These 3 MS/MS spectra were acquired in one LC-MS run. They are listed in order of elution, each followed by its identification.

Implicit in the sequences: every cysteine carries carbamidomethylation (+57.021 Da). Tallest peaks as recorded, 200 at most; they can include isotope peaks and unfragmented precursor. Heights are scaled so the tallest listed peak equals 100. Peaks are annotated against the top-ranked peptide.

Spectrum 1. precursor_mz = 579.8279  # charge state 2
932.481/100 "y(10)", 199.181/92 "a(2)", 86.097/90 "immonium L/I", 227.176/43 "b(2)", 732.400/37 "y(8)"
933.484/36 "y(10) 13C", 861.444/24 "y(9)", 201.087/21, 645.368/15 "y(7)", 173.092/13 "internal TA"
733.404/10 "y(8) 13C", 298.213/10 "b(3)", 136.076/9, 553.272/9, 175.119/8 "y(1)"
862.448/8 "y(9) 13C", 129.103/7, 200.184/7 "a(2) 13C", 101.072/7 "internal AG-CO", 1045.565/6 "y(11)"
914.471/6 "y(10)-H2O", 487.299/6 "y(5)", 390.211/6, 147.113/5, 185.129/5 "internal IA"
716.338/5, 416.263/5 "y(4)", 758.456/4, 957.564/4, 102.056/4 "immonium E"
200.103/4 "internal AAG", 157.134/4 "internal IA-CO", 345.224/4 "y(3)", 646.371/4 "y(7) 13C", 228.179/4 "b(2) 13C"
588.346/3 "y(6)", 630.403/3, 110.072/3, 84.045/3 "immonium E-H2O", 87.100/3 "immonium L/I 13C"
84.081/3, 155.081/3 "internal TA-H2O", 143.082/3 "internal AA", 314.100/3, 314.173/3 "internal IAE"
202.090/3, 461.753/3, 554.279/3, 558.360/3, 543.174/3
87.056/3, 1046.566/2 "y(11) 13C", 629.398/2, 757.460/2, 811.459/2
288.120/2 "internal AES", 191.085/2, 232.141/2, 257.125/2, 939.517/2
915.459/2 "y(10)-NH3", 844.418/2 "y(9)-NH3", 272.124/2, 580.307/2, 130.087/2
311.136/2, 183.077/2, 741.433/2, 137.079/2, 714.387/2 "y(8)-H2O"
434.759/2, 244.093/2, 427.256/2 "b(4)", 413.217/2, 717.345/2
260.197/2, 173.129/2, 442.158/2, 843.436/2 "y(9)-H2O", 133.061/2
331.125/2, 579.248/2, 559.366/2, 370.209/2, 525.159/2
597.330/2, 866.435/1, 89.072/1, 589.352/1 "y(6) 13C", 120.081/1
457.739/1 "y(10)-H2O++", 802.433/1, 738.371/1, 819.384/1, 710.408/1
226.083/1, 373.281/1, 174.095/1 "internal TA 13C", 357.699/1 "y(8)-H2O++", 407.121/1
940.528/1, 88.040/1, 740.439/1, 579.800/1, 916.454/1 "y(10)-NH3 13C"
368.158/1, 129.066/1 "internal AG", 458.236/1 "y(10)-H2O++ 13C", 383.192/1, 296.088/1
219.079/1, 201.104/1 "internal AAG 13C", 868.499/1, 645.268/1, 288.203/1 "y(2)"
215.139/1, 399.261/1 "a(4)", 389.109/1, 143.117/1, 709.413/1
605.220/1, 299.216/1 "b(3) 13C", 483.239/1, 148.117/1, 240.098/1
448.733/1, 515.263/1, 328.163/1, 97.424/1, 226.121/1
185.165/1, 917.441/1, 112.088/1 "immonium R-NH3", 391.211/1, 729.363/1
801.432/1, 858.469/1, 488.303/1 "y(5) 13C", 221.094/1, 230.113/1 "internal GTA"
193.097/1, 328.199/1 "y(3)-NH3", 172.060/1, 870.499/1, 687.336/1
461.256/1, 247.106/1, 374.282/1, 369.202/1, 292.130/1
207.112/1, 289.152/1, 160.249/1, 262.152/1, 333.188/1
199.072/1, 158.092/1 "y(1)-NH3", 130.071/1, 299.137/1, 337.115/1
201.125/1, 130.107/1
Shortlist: {"IIAESGTAAGIR": "99%"}
Chemical formula: C49H87N15O17
Protein's organism: Photorhabdus laumondii
Further peaks fit a co-eluting peptide: AEAQQAGQLLK (2+, m/z 578.82): y(1) at 147.11, b(2) at 201.09, y(2) at 260.20, b(3) at 272.12, y(3) at 373.28, y(5) at 558.36, y(6) at 629.40, y(7) at 757.46

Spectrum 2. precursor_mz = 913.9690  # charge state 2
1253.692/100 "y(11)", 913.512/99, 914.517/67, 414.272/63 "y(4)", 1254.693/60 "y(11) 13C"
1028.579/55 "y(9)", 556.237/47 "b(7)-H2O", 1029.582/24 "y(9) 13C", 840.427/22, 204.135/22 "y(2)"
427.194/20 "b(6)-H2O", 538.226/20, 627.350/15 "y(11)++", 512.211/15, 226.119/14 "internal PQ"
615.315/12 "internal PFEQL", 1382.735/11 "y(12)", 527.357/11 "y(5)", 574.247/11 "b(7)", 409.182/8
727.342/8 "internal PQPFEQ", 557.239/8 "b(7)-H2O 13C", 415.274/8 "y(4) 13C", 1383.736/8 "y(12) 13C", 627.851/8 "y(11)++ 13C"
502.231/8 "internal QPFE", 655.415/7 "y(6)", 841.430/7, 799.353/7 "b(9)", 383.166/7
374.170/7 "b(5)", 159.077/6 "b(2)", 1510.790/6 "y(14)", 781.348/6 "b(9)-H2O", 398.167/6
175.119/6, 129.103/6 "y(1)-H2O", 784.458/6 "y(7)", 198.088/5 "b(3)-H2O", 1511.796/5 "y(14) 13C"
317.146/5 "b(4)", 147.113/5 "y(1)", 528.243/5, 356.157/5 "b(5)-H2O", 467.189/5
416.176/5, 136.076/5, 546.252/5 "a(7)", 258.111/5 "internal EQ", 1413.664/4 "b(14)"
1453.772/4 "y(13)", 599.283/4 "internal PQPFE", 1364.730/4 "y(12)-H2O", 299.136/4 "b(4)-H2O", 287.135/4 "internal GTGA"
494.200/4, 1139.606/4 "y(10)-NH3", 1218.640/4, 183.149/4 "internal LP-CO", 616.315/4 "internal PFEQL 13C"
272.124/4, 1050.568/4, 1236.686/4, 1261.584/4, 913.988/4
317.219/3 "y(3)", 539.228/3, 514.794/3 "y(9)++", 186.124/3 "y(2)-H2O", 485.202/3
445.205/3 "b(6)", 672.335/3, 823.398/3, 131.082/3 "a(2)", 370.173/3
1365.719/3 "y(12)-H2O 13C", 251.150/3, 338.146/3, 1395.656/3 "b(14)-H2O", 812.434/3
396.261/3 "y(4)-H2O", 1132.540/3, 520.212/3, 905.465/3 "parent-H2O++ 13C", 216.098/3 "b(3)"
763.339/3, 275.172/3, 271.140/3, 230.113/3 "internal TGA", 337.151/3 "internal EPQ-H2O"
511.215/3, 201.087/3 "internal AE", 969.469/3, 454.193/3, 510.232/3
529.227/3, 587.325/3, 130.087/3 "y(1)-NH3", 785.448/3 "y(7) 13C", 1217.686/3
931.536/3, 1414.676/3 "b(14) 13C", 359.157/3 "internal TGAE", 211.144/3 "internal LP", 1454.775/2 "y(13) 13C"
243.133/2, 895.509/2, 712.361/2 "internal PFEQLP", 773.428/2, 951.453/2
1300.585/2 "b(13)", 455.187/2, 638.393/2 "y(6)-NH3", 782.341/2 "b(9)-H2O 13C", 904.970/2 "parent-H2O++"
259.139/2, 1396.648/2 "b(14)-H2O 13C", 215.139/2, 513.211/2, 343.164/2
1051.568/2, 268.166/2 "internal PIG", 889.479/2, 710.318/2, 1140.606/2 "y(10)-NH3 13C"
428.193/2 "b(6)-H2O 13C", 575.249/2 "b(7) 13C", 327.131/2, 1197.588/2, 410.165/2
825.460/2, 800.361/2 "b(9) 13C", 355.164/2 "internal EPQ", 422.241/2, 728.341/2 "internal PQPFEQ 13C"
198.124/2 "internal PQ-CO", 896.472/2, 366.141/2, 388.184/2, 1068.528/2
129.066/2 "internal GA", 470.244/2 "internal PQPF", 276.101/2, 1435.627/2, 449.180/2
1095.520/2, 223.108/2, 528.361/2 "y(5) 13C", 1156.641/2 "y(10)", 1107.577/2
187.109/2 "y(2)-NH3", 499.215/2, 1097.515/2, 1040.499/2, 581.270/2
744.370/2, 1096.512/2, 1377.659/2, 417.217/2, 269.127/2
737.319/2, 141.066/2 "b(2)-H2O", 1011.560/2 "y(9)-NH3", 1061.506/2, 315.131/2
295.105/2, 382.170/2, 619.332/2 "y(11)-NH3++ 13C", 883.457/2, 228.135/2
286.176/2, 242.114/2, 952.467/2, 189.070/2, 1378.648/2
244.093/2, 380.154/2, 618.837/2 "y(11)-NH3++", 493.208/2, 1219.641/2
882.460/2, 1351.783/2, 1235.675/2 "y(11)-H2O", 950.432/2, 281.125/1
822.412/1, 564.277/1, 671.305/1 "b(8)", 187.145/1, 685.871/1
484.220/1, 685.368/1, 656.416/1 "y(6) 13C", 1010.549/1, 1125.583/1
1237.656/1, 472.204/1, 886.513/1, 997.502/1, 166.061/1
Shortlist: {"GTGTGAEPQPFEQLPIGK": "99%"}
Chemical formula: C81H127N21O27
Protein's organism: Photorhabdus laumondii

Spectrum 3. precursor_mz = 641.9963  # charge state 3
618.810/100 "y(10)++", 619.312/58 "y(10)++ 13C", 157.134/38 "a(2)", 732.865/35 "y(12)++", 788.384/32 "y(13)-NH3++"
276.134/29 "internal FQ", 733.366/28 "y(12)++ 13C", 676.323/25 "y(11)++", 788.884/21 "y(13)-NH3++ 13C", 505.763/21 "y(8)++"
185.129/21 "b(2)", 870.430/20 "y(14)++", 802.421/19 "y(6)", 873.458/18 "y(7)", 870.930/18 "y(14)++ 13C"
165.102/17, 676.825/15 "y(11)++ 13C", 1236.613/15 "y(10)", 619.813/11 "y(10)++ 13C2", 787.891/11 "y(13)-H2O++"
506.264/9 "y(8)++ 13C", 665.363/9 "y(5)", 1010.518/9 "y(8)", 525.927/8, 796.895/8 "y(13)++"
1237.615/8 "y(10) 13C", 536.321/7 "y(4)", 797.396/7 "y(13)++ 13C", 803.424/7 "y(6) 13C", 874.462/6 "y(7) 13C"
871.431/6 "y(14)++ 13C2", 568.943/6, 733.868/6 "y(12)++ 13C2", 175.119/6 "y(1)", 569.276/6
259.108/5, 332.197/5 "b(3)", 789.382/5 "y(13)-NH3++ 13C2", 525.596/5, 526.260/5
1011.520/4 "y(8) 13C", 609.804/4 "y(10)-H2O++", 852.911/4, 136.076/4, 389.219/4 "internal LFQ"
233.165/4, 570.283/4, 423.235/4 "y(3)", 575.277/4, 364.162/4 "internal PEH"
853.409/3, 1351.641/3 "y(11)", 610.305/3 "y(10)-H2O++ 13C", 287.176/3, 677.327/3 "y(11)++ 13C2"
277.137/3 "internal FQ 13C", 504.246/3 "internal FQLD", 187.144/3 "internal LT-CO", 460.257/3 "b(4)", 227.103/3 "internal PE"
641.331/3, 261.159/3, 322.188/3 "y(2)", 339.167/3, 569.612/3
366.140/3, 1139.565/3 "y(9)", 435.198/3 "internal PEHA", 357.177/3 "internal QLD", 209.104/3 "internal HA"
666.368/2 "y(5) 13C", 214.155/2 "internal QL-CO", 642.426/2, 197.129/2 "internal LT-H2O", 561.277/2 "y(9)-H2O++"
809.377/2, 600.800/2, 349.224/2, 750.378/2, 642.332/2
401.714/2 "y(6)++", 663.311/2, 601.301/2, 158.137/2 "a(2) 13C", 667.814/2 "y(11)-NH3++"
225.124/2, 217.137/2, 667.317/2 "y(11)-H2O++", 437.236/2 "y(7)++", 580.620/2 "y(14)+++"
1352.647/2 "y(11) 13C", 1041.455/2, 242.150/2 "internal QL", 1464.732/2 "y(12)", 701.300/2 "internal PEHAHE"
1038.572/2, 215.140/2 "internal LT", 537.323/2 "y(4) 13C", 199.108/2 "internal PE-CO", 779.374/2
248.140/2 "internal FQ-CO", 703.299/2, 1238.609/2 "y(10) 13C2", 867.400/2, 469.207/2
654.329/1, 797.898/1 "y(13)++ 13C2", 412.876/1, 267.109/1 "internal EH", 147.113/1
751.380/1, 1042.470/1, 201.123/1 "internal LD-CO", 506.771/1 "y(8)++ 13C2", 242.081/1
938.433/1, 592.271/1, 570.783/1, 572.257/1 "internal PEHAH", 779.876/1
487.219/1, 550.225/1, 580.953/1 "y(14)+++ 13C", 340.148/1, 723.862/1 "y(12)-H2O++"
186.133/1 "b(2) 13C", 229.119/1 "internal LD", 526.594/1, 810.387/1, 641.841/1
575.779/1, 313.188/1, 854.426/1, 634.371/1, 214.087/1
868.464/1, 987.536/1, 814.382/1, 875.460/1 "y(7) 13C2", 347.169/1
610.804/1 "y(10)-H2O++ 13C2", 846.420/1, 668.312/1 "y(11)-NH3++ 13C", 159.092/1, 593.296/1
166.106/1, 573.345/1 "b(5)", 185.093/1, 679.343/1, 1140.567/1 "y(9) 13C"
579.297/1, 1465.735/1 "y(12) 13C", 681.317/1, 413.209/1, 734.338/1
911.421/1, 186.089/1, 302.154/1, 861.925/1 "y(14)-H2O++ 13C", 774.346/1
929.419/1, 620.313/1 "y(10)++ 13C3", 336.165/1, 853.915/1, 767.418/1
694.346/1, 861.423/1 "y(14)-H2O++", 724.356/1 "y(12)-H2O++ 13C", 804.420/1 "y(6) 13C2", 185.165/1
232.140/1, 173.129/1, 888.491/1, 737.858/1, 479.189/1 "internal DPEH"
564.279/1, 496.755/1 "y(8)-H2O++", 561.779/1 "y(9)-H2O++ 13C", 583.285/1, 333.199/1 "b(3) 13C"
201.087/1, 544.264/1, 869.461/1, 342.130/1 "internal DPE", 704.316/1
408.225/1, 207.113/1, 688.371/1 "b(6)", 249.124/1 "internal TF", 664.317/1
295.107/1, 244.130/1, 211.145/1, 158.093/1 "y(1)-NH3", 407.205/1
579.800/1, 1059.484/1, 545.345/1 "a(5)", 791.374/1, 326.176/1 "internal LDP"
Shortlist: {"ALFQLDPEHAHELTFR": "99%"}
Chemical formula: C88H130N24O25
Protein's organism: Photorhabdus laumondii
Further peaks fit a co-eluting peptide: HLNIDTDYSIAEAAFNK (3+, m/z 641.31): y(1) at 147.11, y(2) at 261.16, y(3) at 408.23, b(5) at 593.30, y(6) at 679.34, b(6) at 694.35, y(7) at 750.38, b(7) at 809.38, b(9) at 1059.48

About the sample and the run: The sample was obtained from Photorhabdus laumondii. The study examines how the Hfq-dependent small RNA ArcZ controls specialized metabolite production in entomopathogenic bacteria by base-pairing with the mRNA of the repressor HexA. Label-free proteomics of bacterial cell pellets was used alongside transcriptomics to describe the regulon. Protein digestion was performed with trypsin. MS instrument: Q Exactive.